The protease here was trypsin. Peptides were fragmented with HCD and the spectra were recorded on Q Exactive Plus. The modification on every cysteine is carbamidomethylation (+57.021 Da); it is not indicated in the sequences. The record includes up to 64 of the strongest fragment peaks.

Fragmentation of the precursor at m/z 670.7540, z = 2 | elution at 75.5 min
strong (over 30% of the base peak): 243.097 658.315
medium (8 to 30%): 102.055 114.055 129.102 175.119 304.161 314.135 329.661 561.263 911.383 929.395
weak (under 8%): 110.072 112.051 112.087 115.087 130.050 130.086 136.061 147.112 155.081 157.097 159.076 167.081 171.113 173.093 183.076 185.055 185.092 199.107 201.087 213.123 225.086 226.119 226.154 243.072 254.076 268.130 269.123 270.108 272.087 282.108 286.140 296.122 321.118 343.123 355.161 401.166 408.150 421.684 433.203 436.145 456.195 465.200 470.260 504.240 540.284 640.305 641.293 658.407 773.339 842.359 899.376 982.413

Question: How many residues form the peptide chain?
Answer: The peptide is 12 residues long.

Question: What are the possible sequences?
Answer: [+42.0106]-AEASS[+79.9663]DPGAEER, very high

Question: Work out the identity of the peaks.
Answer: 175.119 y1 | 304.161 y2 | 433.203 y3 | 504.240 y4 | 561.263 y5 | 658.315 y6 | 329.661 y6^2 | 773.339 y7 | 114.055 b1 | 243.097 b2 | 314.135 b3 | 401.166 b4 | 640.305 y6-H2O | 641.293 y6-NH3 | 842.359 y8-H3PO4 | 421.684 y8-H3PO4^2 | 929.395 y9-H3PO4 | 465.200 y9-H3PO4^2 | 225.086 b2-H2O | 296.122 b3-H2O | 286.140 a3 | 155.081 int PG | 159.076 int AS | 173.093 int EA-CO | 183.076 int EA-H2O | 201.087 int EA | 226.119 int PGA | 270.108 int DPG | 355.161 int PGAE | 102.055 immonium E | 112.087 immonium R-NH3

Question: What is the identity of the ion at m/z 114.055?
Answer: m/z 114.055 is labelled b1, which refers to the first residue (A), charge 1+.

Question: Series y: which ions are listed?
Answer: y1, y2, y3, y4, y5, y6 and y7.

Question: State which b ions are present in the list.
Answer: b1, b2, b3 and b4.

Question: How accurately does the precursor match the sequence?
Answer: The calculated m/z comes out at 670.7537, for an error of +0.4 ppm.